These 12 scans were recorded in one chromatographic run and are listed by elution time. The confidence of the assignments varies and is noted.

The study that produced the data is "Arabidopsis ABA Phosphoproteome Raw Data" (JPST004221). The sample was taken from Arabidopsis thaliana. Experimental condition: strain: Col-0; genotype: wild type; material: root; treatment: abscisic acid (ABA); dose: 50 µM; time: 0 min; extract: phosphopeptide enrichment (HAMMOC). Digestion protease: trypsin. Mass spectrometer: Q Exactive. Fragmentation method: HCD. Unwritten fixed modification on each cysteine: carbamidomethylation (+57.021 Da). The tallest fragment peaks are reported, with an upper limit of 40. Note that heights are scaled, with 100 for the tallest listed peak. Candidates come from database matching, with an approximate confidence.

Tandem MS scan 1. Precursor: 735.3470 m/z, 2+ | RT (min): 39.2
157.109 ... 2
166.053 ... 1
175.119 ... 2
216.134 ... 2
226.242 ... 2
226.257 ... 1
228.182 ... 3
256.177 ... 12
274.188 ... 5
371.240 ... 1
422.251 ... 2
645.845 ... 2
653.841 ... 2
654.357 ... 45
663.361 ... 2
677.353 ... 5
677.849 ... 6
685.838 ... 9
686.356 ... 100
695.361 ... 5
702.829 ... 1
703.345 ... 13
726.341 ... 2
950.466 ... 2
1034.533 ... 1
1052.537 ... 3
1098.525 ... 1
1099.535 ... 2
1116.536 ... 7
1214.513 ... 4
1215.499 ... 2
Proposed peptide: RVPS[+79.9663]TVAM[+15.9949]EEVR [90%]
Calculated mass: 1468.6745 Da
Bonds covered: 4 of 11
Fragment assignments: 175.12 is y1, 274.19 is y2, 950.47 is y8, 1214.51 is y10, 256.18 is b2, 157.11 is y1-H2O, 1116.54 is y10-H3PO4, 422.25 is b4-H3PO4, 1098.53 is b10-H3PO4, 228.18 is a2, 686.36 is parent-H3PO4++, 703.35 is parent-CH4SO++, 726.34 is parent-H2O++, 1099.54 is b10-H3PO4 isotope

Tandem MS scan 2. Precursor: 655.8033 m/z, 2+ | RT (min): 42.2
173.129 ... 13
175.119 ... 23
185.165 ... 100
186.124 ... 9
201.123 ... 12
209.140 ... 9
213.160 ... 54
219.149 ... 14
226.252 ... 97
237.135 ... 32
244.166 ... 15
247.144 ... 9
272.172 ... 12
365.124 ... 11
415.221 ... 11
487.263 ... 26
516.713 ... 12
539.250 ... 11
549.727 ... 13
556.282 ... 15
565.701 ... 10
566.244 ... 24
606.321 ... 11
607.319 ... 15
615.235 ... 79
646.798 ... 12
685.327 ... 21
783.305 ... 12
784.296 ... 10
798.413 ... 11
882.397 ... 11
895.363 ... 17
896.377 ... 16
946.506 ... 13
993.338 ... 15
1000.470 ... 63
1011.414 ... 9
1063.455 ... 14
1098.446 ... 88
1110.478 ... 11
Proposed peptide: IVSDLES[+79.9663]PTNR [99%]
Calculated mass: 1309.5915 Da
Bonds covered: 6 of 10
Fragment assignments: 175.12 is y1, 487.26 is y4, 783.31 is y6, 1011.41 is y8, 1098.45 is y9, 549.73 is y9++, 213.16 is b2, 415.22 is b4, 556.28 is y5-H3PO4, 685.33 is y6-H3PO4, 798.41 is y7-H3PO4, 1000.47 is y9-H3PO4, 185.17 is a2, 646.80 is parent-H2O++

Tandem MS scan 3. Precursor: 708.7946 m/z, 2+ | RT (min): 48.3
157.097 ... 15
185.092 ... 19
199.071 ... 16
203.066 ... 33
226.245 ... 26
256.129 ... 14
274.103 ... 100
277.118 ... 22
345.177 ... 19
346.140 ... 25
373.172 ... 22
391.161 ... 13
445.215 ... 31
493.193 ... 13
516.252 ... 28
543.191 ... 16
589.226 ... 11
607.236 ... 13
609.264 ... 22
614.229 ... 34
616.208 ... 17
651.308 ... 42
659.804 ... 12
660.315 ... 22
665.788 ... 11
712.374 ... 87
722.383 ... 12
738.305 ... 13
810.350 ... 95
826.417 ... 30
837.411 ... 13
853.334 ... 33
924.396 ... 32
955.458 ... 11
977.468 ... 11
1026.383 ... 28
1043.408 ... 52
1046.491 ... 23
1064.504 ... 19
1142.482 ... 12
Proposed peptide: ESFENPVAGSGS[+79.9663]R [65%]; else ESFENPVAGS[+79.9663]GSR [25%]
Localization is not certain.
Fragment assignments, assuming the first: 543.19 is y5, 614.23 is y6, 810.35 is y8, 924.40 is y9, 493.19 is b4, 607.24 is b5, 445.22 is y5-H3PO4, 516.25 is y6-H3PO4, 712.37 is y8-H3PO4, 826.42 is y9-H3PO4, 955.46 is y10-H3PO4, 199.07 is b2-H2O, 346.14 is b3-H2O, 589.23 is b5-H2O, 659.80 is parent-H3PO4++, 277.12 is internal FE, 391.16 is internal FEN

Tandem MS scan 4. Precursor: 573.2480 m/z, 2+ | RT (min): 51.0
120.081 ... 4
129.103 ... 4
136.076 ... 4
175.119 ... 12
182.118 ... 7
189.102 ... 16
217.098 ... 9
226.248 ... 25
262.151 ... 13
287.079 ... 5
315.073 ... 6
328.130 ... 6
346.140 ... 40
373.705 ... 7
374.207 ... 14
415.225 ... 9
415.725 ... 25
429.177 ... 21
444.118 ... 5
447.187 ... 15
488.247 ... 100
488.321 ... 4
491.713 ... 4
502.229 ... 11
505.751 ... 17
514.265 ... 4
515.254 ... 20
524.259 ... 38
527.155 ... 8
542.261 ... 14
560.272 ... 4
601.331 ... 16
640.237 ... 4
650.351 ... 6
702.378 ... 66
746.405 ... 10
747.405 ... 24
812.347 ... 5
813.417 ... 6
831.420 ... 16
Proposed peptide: S[+79.9663]FETIPESR [99%]
Calculated mass: 1144.4802 Da
Bonds covered: 6 of 8
Fragment assignments: 175.12 is y1, 262.15 is y2, 488.25 is y4, 601.33 is y5, 702.38 is y6, 831.42 is y7, 315.07 is b2, 444.12 is b3, 813.42 is y7-H2O, 217.10 is b2-H3PO4, 346.14 is b3-H3PO4, 447.19 is b4-H3PO4, 527.16 is b4-H2O, 560.27 is b5-H3PO4, 640.24 is b5-H2O, 287.08 is a2, 524.26 is parent-H3PO4++, 120.08 is F immonium

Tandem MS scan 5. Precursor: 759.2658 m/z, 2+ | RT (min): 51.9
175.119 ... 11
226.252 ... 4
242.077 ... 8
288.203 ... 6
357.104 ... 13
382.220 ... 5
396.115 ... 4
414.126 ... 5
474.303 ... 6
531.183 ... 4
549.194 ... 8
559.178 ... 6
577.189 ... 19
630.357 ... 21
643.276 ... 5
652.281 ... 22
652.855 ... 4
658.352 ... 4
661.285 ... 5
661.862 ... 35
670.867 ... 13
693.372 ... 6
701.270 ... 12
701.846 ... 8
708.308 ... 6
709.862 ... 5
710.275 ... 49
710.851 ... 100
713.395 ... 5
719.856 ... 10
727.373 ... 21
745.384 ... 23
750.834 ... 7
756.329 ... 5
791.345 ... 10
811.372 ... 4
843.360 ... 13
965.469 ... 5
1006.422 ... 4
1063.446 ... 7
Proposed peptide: GS[+79.9663]DDGYSS[+79.9663]DSVLR [95%]
Calculated mass: 1516.5120 Da
Bonds covered: 7 of 12
Fragment assignments: 175.12 is y1, 288.20 is y2, 474.30 is y4, 756.33 is y6, 843.36 is y7, 1006.42 is y8, 1063.45 is y9, 658.35 is y6-H3PO4, 745.38 is y7-H3PO4, 965.47 is y9-H3PO4, 242.08 is b3-H3PO4, 357.10 is b4-H3PO4, 414.13 is b5-H3PO4, 577.19 is b6-H3PO4, 710.28 is parent-H3PO4++

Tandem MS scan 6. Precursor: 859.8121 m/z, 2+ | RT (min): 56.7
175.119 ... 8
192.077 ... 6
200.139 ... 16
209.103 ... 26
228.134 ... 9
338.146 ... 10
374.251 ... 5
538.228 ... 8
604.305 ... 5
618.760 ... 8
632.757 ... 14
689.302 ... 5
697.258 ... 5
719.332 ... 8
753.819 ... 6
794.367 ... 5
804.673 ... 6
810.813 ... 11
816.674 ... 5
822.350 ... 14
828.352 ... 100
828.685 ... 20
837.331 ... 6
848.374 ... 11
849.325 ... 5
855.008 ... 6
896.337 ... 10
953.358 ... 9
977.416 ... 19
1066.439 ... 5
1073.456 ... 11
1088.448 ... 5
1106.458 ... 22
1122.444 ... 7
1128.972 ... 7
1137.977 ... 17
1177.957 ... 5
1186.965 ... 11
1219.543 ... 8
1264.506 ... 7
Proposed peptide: NLGS[+79.9663]DSFNS[+79.9663]VEM[+15.9949]SR [25%]; else NLGS[+79.9663]DS[+79.9663]FNSVEM[+15.9949]SR [15%]; else NLGSDS[+79.9663]FNS[+79.9663]VEM[+15.9949]SR [15%]
Localization is not certain.
Fragment assignments, assuming the first: 175.12 is y1, 538.23 is y4, 228.13 is b2, 1088.45 is y9-CH4SO, 697.26 is y12-H3PO4++, 200.14 is a2, 810.81 is parent-H3PO4++

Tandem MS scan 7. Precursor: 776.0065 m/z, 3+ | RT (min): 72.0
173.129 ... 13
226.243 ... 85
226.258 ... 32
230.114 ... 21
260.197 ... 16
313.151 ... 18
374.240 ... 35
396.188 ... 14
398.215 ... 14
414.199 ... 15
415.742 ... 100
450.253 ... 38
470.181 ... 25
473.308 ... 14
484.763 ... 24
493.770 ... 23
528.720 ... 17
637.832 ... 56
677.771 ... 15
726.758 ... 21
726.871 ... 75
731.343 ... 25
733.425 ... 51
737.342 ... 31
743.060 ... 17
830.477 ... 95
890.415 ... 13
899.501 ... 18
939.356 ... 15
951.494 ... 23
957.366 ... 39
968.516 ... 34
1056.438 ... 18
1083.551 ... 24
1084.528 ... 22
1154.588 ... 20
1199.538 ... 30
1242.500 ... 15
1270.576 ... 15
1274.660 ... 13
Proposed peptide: AASTTGM[+15.9949]SSM[+15.9949]VADSS[+79.9663]PPYVNLK [98%]
Calculated mass: 2324.9906 Da
Bonds covered: 10 of 21
Fragment assignments: 260.20 is y2, 374.24 is y3, 473.31 is y4, 733.43 is y6, 830.48 is y7, 415.74 is y7++, 1199.54 is y10, 1270.58 is y11, 230.11 is b3, 957.37 is b10, 1056.44 is b11, 1242.50 is b13, 899.50 is y8-H3PO4, 450.25 is y8-H3PO4++, 493.77 is y9-H3PO4++, 313.15 is b4-H2O, 414.20 is b5-H2O, 939.36 is b10-H2O

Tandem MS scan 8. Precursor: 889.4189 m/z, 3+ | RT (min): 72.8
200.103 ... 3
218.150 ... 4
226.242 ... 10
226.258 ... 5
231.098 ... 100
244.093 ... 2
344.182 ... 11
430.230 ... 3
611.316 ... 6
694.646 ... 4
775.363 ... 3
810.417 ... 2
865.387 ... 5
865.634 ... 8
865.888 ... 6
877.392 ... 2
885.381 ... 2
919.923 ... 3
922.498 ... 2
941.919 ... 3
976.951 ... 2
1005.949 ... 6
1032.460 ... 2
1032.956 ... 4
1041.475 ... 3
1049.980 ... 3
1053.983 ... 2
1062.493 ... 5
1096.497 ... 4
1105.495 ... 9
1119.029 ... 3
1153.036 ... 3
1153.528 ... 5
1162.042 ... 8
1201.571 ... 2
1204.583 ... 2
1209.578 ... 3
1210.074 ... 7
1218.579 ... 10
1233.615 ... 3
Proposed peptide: QAPGSGPSKPTIETEGDADNEQILPD [90%]
Calculated mass: 2665.2355 Da
Bonds covered: 8 of 25
Fragment assignments: 231.10 is y2, 344.18 is y3, 200.10 is b2, 810.42 is b9, 919.92 is b19++, 976.95 is b20++, 1041.48 is b21++, 1105.50 is b22++, 1162.04 is b23++, 1218.58 is b24++, 1233.62 is b13-NH3, 1032.46 is b21-H2O++, 1032.96 is b21-NH3++, 1096.50 is b22-H2O++, 1153.04 is b23-H2O++, 1153.53 is b23-NH3++, 1209.58 is b24-H2O++, 1210.07 is b24-NH3++, 244.09 is internal NE

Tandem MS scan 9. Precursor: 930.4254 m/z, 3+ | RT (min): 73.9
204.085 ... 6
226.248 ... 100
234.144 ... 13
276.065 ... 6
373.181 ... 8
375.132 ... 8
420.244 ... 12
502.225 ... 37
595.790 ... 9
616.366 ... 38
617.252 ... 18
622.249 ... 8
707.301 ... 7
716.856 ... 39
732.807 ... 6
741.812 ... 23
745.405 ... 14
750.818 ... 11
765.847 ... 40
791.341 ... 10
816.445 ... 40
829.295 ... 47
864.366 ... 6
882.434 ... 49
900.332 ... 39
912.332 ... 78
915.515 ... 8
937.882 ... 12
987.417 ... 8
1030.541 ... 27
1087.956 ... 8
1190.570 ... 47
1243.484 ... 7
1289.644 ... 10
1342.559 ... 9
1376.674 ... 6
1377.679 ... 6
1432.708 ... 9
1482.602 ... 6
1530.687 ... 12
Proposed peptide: IASEM[+15.9949]S[+79.9663]PSKSEVASVCDVAEPVSVSK [75%]; else IAS[+79.9663]EM[+15.9949]SPSKSEVASVCDVAEPVSVSK [15%]; else IASEM[+15.9949]SPS[+79.9663]KSEVASVCDVAEPVSVSK [5%]
Localization is not certain.
Fragment assignments, assuming the first: 234.14 is y2, 420.24 is y4, 616.37 is y6, 745.41 is y7, 816.45 is y8, 915.52 is y9, 1030.54 is y10, 1190.57 is y11, 595.79 is y11++, 1289.64 is y12, 1376.67 is y13, 1243.48 is b11, 622.25 is b11++, 1342.56 is b12, 707.30 is b13++, 750.82 is b14++, 937.88 is b17++, 987.42 is b18++, 741.81 is b14-H2O++, 791.34 is b15-H2O++, 276.07 is internal CD, 375.13 is internal VCD, 1377.68 is y13 isotope

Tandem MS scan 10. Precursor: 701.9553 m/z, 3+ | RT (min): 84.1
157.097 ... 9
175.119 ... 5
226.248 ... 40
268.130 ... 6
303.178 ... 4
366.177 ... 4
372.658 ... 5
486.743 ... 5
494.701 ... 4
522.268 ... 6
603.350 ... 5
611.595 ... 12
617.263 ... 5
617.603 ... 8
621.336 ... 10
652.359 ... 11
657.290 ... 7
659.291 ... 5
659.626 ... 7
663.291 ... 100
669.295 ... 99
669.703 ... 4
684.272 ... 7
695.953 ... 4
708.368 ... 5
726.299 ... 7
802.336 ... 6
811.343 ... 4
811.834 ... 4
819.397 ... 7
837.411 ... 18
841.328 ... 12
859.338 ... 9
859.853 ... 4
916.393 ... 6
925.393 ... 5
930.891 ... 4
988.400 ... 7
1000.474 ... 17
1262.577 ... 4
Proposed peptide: GVLDHVSEYFDCSHGSS[+79.9663]K [45%]; else GVLDHVSEYFDCS[+79.9663]HGSSK [30%]; else GVLDHVSEYFDCSHGS[+79.9663]SK [20%]
Localization is not certain.
Fragment assignments, assuming the first: 157.10 is b2, 522.27 is b5, 621.34 is b6, 708.37 is b7, 837.41 is b8, 1000.47 is b9, 1262.58 is b11, 372.66 is y7-H3PO4++, 859.34 is y8-H3PO4, 811.34 is y14-H3PO4++, 925.39 is y16-H3PO4++, 819.40 is b8-H2O, 669.30 is parent-H3PO4+++, 695.95 is parent-H2O+++, 366.18 is internal LDH

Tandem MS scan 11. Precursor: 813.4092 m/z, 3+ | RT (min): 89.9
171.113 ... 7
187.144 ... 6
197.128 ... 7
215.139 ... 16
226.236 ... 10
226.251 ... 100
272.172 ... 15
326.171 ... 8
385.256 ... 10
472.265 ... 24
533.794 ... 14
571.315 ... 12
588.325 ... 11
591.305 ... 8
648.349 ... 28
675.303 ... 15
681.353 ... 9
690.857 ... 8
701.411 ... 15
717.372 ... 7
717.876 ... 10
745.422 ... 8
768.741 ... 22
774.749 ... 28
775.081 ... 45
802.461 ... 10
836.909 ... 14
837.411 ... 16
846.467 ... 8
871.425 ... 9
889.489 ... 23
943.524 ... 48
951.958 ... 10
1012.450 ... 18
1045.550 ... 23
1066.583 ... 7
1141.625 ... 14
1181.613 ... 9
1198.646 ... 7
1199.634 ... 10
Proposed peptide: RVNFALTSSS[+79.9663]PGPTPTSSSVLPR [60%]; else RVNFALTSS[+79.9663]SPGPTPTSSSVLPR [35%]
Localization is not certain.
Fragment assignments, assuming the first: 272.17 is y2, 385.26 is y3, 745.42 is y7, 846.47 is y8, 943.52 is y9, 472.27 is y9++, 1141.63 is y11, 571.32 is y11++, 1198.65 is y12, 648.35 is y13++, 588.33 is b5, 701.41 is b6, 802.46 is b7, 889.49 is b8, 1181.61 is y12-NH3, 1045.55 is b10-H3PO4, 187.14 is internal LT-CO, 197.13 is internal LT-H2O, 215.14 is internal LT

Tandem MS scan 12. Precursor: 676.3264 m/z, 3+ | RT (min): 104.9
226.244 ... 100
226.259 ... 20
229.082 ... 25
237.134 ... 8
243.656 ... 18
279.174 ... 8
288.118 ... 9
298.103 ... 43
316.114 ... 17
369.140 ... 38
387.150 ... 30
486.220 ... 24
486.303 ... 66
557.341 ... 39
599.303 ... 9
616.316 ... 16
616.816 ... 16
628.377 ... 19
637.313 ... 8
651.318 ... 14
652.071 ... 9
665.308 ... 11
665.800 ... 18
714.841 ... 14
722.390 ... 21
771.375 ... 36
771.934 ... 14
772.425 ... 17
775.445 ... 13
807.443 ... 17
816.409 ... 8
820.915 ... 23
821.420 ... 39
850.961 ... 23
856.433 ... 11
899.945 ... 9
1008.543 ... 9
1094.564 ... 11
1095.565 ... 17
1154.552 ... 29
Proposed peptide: [+42.0106]-GESAVLVHSYS[+79.9663]FAAPITR [70%]; else [+42.0106]-GESAVLVHS[+79.9663]YSFAAPITR [30%]
Localization is not certain.
Fragment assignments, assuming the first: 486.30 is y4, 243.66 is y4++, 557.34 is y5, 279.17 is y5++, 628.38 is y6, 775.45 is y7, 665.31 is y11++, 714.84 is y12++, 771.38 is y13++, 820.92 is y14++, 856.43 is y15++, 899.95 is y16++, 229.08 is b2, 316.11 is b3, 387.15 is b4, 486.22 is b5, 599.30 is b6, 1094.56 is y10-H3PO4, 616.32 is y11-H3PO4++, 722.39 is y13-H3PO4++, 807.44 is y15-H3PO4++, 850.96 is y16-H3PO4++, 298.10 is b3-H2O, 369.14 is b4-H2O, 1154.55 is b11-H3PO4, 651.32 is b12-H3PO4++, 288.12 is a3, 237.13 is internal VH, 616.82 is y11-H3PO4++ isotope, 821.42 is y14++ isotope